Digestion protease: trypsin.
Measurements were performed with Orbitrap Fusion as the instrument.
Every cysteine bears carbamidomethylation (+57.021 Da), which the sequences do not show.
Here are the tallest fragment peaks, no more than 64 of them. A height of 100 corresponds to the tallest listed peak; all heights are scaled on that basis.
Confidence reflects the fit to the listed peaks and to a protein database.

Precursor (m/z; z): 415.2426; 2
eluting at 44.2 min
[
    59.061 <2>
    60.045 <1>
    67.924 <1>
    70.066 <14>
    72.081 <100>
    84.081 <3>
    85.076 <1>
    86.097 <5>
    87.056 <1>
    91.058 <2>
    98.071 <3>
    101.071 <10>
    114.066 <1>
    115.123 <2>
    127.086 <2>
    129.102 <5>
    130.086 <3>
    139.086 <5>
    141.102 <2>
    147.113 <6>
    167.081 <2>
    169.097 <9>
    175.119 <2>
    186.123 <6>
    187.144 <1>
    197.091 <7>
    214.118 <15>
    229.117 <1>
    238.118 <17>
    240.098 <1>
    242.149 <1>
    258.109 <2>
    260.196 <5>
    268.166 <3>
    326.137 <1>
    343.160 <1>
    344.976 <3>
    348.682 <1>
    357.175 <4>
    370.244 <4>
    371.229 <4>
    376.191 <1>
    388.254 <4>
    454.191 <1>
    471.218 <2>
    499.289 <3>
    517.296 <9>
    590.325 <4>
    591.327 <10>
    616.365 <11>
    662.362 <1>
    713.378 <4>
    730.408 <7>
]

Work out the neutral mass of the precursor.
Multiplying (m/z − 1.00728) by 2 gives a neutral mass of 828.471 Da.

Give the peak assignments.
mz,ion
147.113,y1 +K
260.196,y2 +L
388.254,y3 +Q
517.296,y4 +E
616.365,y5 +V
730.408,y6 +N
214.118,b2 +VN
129.102,y1-H2O
130.086,y1-NH3
370.244,y3-H2O
371.229,y3-NH3
499.289,y4-H2O
713.378,y6-NH3
197.091,b2-NH3
186.123,a2
229.117,internal VE
240.098,internal EQ-H2O
242.149,internal QL
258.109,internal EQ
343.160,internal NVE
357.175,internal VEQ
471.218,internal NVEQ
72.081,Imm-V
84.081,Imm-K-NH3
86.097,Imm-L/I
87.056,Imm-N
101.071,Imm-Q

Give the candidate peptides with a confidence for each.
VNVEQLK
Probability: 99%

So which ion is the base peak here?
Ion: Imm-V. m/z: 72.081. Corresponds to the immonium ion of valine.

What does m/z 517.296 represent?
The signal at m/z 517.296 corresponds to y4, namely the last 4 residues (EQLK), charge 1+.

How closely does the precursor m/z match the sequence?
Theoretical m/z 415.2425; mass error +0.2 ppm.

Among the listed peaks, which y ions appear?
y1, y2, y3, y4, y5 and y6.